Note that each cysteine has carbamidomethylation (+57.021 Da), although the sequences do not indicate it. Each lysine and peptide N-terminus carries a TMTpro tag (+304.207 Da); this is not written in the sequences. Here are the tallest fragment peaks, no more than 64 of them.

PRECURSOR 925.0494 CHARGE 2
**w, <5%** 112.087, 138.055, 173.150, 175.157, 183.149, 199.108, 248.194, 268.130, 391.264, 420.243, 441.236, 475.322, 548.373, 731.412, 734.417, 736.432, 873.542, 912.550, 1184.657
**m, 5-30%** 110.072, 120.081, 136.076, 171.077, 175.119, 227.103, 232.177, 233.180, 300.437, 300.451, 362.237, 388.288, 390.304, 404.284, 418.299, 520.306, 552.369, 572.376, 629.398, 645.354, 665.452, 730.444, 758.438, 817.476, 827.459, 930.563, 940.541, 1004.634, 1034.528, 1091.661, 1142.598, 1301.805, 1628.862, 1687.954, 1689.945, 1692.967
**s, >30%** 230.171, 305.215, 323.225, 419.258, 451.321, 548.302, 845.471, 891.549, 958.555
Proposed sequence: NEPLSLPELTK
Reliability: confident
Molecular formula: C71[13C]14H143N15[15N]4O25 | Monoisotopic mass: 1848.0854 Da | Share of listed intensity explained: 60% | Cleavages seen: 9 of 10 | Protein match: Gem-associated protein 5 (GEMIN5, Q8TEQ6) | Residues: 1426-1436 | Organism: Homo sapiens
Marked peaks: y1 = 451.32, y2 = 552.37, y3 = 665.45, y5 = 891.55, y6 = 1004.63, y7 = 1091.66, y9 = 1301.81, b1 = 419.26, b2 = 548.30, b3 = 645.35, b4 = 758.44, b5 = 845.47, b6 = 958.56, b8 = 1184.66, y5-18 = 873.54, b5-18 = 827.46, b6-18 = 940.54, a1 = 391.26, a2 = 520.31, a4 = 730.44, a5 = 817.48, a6 = 930.56, int EP-28 = 199.11, int EP = 227.10, int PELT = 441.24, tag ion = 305.22

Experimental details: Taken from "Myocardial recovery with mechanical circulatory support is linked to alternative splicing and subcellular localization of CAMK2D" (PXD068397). The sample under study is from Homo sapiens. For digestion, trypsin was used. MS instrument: Q Exactive HF-X. The software merged each recognised isotope cluster into one peak at charge 1.